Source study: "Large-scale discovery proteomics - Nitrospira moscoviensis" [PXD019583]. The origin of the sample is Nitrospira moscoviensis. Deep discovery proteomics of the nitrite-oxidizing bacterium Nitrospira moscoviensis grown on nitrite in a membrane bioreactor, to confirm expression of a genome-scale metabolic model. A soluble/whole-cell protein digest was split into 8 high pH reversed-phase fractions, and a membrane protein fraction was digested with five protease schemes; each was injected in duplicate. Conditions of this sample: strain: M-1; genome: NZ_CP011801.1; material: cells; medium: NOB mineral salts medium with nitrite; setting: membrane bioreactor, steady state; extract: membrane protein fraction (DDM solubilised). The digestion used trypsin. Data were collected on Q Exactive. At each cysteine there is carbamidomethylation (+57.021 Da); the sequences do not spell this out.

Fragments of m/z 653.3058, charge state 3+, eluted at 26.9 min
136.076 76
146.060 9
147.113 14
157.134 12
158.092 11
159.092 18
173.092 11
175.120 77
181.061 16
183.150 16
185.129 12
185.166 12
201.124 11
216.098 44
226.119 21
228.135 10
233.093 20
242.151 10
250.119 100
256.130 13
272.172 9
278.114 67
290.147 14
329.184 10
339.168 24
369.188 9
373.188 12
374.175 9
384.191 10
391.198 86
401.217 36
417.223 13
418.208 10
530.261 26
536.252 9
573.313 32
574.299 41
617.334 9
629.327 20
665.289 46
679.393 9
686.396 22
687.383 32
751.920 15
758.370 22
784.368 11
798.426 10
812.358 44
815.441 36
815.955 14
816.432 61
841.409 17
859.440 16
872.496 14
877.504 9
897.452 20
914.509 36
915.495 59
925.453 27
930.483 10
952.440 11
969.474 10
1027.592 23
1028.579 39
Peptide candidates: {"RSYEEFLQM(ox)EVEPER": 0.99}
Formula: C84H128N22O30S
Precursor error: +3.5 ppm
Share of listed intensity explained: 29%
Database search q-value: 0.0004
Protein's organism: Nitrospira moscoviensis
Precursor neutral mass: 1956.896 Da
Order not shown by the fragments: R1-E4, Q8-M9, P13-E14
Peak labels:
| m/z | ion |
|---|---|
| 136.08 | Imm-Y |
| 158.09 | y1-NH3 |
| 175.12 | y1 |
| 384.19 | y3-NH3 |
| 401.22 | y3 |
| 530.26 | y4 |
| 536.25 | b4 |
| 629.33 | y5 |
| 665.29 | b5 |
| 758.37 | y6 |
| 784.37 | a6 |
| 812.36 | b6 |
| 841.41 | y7-CH4SO |
| 897.45 | a7 |
| 925.45 | b7 |